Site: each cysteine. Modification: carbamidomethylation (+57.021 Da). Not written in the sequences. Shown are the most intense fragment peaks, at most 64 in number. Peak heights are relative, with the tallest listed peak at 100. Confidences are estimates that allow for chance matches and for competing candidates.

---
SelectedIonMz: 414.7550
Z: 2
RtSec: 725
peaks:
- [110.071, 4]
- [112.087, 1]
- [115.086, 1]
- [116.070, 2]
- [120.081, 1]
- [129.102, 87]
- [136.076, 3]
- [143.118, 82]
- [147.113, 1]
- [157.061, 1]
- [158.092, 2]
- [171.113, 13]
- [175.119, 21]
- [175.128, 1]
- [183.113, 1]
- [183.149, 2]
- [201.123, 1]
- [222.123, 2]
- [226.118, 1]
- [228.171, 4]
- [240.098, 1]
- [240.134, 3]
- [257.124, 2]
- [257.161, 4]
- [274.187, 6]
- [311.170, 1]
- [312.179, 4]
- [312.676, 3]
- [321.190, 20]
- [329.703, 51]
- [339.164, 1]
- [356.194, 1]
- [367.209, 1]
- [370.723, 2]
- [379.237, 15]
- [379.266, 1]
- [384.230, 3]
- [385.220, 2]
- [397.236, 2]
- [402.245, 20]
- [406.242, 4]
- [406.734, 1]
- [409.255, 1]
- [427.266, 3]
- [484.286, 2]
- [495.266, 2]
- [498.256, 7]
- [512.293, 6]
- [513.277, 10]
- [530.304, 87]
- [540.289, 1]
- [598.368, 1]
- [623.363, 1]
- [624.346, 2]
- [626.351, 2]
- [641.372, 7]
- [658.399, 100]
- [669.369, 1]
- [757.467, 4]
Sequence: AVKQQVR
Confidence: very strong
Alternatives: none in contention
Elemental formula: C35H65N13O10 | Error: -2.8 ppm | Bonds covered: 6 of 6 | Measured neutral mass: 827.495 Da | Stretches of unproven order: none
Interpreted peaks:
112.087	Imm-R-NH3
143.118	a2
158.092	y1-NH3
171.113	b2
175.119	y1
228.171	internal-VK
257.124	internal-QQ
257.161	y2-NH3
274.187	y2
321.190	y5-NH3^2
329.703	y5^2
356.194	internal-QQV
370.723	y6-NH3^2
379.237	y6^2
385.220	y3-NH3
402.245	y3
406.242	p-NH3^2
409.255	b4-H2O
427.266	b4
484.286	internal-VKQQ
512.293	y4-H2O
513.277	y4-NH3
530.304	y4
641.372	y5-NH3
658.399	y5
757.467	y6

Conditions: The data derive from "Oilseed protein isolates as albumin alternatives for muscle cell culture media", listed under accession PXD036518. Recorded for this sample: organism: Brassica napus; material: rapeseed protein isolate; extract: alkaline extraction, acid precipitation, soluble at pH 7.2, ultrafiltration 3 kDa. The peptides result from digestion with trypsin. Spectra from Orbitrap Exploris 480, fragmentation method HCD.